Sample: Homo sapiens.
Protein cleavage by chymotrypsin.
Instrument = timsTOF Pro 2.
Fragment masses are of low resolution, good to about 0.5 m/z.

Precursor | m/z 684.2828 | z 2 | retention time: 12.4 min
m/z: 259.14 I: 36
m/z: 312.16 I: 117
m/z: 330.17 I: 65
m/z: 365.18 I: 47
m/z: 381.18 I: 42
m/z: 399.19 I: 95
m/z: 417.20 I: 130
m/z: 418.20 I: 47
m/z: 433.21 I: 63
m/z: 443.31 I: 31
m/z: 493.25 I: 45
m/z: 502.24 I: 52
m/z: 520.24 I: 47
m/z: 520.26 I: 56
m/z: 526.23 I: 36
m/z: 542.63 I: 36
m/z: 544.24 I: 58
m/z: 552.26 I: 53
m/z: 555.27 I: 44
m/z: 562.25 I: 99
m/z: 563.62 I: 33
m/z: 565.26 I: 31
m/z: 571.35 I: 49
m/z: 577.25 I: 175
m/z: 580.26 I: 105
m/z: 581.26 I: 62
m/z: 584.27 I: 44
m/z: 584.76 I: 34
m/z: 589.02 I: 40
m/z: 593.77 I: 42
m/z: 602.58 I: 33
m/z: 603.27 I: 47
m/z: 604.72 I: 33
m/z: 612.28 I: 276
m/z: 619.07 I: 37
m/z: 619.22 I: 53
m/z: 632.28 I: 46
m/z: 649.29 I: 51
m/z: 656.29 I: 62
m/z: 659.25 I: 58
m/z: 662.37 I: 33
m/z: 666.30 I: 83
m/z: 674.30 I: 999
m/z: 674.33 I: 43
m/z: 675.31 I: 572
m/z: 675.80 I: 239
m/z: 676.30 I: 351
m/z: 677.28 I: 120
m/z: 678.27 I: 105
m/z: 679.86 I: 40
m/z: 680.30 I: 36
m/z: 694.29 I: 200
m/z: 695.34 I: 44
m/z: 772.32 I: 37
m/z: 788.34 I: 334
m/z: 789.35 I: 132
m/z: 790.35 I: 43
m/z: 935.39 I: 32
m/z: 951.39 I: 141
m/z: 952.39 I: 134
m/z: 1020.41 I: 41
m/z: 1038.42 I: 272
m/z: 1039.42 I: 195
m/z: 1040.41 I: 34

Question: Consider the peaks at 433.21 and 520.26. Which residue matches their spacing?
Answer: Peak-to-peak difference 87.05; matches serine (S), residue mass 87.03.

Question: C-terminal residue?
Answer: Y, that is, tyrosine.

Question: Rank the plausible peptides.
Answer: GSGGASYNPGSHGGY
ID confidence: 0.99
Alternative assignments: nothing close

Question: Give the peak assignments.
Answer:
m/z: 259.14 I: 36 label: b_4
m/z: 312.16 I: 117 label: b_5-H2O
m/z: 330.17 I: 65 label: b_5
m/z: 365.18 I: 47 label: unknown
m/z: 381.18 I: 42 label: unknown
m/z: 399.19 I: 95 label: b_6-H2O
m/z: 417.20 I: 130 label: b_6
m/z: 418.20 I: 47 label: b_6 isotope
m/z: 433.21 I: 63 label: y_4
m/z: 443.31 I: 31 label: unknown
m/z: 493.25 I: 45 label: unknown
m/z: 502.24 I: 52 label: y_5-H2O
m/z: 520.24 I: 47 label: unknown
m/z: 520.26 I: 56 label: y_5
m/z: 526.23 I: 36 label: unknown
m/z: 542.63 I: 36 label: unknown
m/z: 544.24 I: 58 label: unknown
m/z: 552.26 I: 53 label: a_7
m/z: 555.27 I: 44 label: y_11++
m/z: 562.25 I: 99 label: b_7-H2O
m/z: 563.62 I: 33 label: unknown
m/z: 565.26 I: 31 label: unknown
m/z: 571.35 I: 49 label: unknown
m/z: 577.25 I: 175 label: y_6
m/z: 580.26 I: 105 label: b_7
m/z: 581.26 I: 62 label: unknown
m/z: 584.27 I: 44 label: unknown
m/z: 584.76 I: 34 label: unknown
m/z: 589.02 I: 40 label: unknown
m/z: 593.77 I: 42 label: unknown
m/z: 602.58 I: 33 label: unknown
m/z: 603.27 I: 47 label: unknown
m/z: 604.72 I: 33 label: unknown
m/z: 612.28 I: 276 label: y_13++
m/z: 619.07 I: 37 label: unknown
m/z: 619.22 I: 53 label: unknown
m/z: 632.28 I: 46 label: unknown
m/z: 649.29 I: 51 label: unknown
m/z: 656.29 I: 62 label: y_7-H2O
m/z: 659.25 I: 58 label: unknown
m/z: 662.37 I: 33 label: unknown
m/z: 666.30 I: 83 label: a_8
m/z: 674.30 I: 999 label: y_7
m/z: 674.33 I: 43 label: unknown
m/z: 675.31 I: 572 label: unknown
m/z: 675.80 I: 239 label: unknown
m/z: 676.30 I: 351 label: unknown
m/z: 677.28 I: 120 label: unknown
m/z: 678.27 I: 105 label: unknown
m/z: 679.86 I: 40 label: unknown
m/z: 680.30 I: 36 label: unknown
m/z: 694.29 I: 200 label: b_8
m/z: 695.34 I: 44 label: b_8 isotope
m/z: 772.32 I: 37 label: unknown
m/z: 788.34 I: 334 label: y_8
m/z: 789.35 I: 132 label: y_8 isotope
m/z: 790.35 I: 43 label: unknown
m/z: 935.39 I: 32 label: b_11
m/z: 951.39 I: 141 label: y_9
m/z: 952.39 I: 134 label: unknown
m/z: 1020.41 I: 41 label: y_10-H2O
m/z: 1038.42 I: 272 label: y_10
m/z: 1039.42 I: 195 label: y_10 isotope
m/z: 1040.41 I: 34 label: unknown

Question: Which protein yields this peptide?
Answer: Interleukin enhancer-binding factor 3 (ILF3, Q12906), residues 822 to 836.